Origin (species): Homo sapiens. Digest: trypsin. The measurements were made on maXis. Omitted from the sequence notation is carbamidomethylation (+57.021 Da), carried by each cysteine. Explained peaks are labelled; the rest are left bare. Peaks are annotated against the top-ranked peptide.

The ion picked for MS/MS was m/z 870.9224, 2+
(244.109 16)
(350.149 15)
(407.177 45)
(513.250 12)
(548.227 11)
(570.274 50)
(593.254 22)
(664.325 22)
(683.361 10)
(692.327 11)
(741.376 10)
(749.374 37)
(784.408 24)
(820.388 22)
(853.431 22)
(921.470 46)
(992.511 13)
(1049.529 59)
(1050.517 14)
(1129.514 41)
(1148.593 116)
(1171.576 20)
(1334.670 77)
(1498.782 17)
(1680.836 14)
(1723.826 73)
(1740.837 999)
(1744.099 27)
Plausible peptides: no reliable match